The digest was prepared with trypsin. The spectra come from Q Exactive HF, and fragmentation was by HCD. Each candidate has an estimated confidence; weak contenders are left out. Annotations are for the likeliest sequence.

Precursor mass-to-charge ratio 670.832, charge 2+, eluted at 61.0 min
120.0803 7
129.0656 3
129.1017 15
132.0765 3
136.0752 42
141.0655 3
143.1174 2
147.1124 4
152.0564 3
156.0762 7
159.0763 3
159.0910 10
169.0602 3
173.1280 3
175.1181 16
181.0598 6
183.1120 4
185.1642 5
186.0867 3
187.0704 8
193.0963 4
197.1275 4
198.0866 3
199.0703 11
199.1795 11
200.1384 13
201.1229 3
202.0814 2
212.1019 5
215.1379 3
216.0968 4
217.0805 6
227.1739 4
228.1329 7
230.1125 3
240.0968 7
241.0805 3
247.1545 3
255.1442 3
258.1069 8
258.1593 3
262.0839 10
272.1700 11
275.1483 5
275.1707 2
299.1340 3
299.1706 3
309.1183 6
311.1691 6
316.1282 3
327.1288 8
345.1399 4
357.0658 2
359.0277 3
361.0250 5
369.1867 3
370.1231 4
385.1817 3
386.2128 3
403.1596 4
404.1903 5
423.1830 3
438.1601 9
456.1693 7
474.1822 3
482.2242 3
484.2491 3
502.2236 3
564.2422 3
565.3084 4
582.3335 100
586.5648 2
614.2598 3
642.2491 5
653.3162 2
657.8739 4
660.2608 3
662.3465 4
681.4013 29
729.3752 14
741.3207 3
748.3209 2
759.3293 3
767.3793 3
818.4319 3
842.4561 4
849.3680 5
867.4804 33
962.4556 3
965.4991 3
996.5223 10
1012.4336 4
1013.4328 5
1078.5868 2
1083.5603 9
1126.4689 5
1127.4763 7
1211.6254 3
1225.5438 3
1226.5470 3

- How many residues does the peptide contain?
  Number of residues: 12.

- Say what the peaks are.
  175.1181 y1 +R, 272.1700 y2 +P, 386.2128 y3 +N, 582.3335 y5 +PV, 681.4013 y6 +V, 867.4804 y7 +W, 996.5223 y8 +E, 1083.5603 y9 +S, 187.0704 b2 +EG, 258.1069 b3 +A, 345.1399 b4 +S, 474.1822 b5 +E, 660.2608 b6 +W, 759.3293 b7 +V, 255.1442 y2-NH3, 369.1867 y3-NH3, 565.3084 y5-NH3, 169.0602 b2-H2O, 240.0968 b3-H2O, 327.1288 b4-H2O, 456.1693 b5-H2O, 642.2491 b6-H2O, 741.3207 b7-H2O, 159.0763 a2, 230.1125 a3, 129.0656 int GA, 197.1275 int VP, 198.0866 int GAS-H2O, 199.0703 int SE-H2O, 212.1019 int NP, 216.0968 int GAS, 217.0805 int SE, 311.1691 int PVN, 316.1282 int EW, 403.1596 int SEW, 159.0910 imm W

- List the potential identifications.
  - EGASEWVPVNPR (very high, 99%)